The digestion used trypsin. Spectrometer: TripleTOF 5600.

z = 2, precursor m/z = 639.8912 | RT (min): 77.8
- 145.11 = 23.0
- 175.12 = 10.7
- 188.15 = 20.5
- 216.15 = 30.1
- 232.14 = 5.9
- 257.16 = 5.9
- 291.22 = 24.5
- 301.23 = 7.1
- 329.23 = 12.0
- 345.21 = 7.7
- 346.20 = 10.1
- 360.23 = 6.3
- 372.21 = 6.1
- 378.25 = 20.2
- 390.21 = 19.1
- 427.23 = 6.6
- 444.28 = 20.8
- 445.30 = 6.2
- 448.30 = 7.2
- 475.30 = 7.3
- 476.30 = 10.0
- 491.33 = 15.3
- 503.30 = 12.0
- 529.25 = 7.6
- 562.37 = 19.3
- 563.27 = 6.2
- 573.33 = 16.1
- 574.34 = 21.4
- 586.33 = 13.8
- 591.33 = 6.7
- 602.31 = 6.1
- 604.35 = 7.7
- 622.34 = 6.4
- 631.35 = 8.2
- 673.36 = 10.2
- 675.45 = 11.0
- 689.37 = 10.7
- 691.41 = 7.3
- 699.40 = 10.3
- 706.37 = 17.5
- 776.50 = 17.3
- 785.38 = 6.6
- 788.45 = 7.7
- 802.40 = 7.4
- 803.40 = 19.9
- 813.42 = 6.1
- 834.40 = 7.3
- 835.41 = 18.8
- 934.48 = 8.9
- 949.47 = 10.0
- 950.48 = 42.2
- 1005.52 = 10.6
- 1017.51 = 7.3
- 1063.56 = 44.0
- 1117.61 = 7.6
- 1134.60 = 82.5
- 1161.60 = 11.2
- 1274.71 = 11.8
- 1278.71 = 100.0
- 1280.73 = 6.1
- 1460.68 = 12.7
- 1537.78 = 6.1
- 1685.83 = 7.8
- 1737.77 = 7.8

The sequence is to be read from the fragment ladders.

Since the precursor at m/z 639.8912 has charge 2+, its neutral mass is 1277.768 Da.

y series, C-terminal end first, starting from the mass of water plus a proton (19.018):
y1 291.22: +272.20 = K(+144.10)
y2 378.25: +87.03 = S
y3 491.33: +113.08 = L/I
y4 562.37: +71.04 = A
y5 675.45: +113.08 = L/I
y6 776.50: +101.05 = T
The last y ion falls 502.28 short of MH+, which corresponds to residues not identified by this step

Take a proton (1.007) as the start and read the b series from the N-terminus:
b1 232.14: +231.13 = S with the terminal +144.10
b3 390.21: +158.07 = a mass that would fit A + S, or G + T
b4 503.30: +113.09 = L/I
b5 604.35: +101.05 = T
b7 788.45: +184.10 = a mass that would fit P + S
Last b -> MH+ - H2O (whole peptide): 472.31 = residues not identified by this step

Result: [iTRAQ4plex]-S[158.07]LTLALSK[iTRAQ4plex], incomplete where a mass is shown. I and L are not distinguished.

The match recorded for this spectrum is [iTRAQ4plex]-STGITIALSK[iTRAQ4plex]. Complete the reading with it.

TG accounts for the 158.07 gap (calc. 158.069).
The whole peptide comes to 1277.780 Da, against 1277.768 measured.

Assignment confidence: 0.99
Fragment assignments: 232.14 b1; 291.22 y1; 329.23 y5-H2O^2+; 378.25 y2; 390.21 b3; 445.30 y7^2+; 475.30 a4; 491.33 y3; 503.30 b4; 562.37 y4; 586.33 b5-H2O; 604.35 b5; 675.45 y5; 776.50 y6; 788.45 b7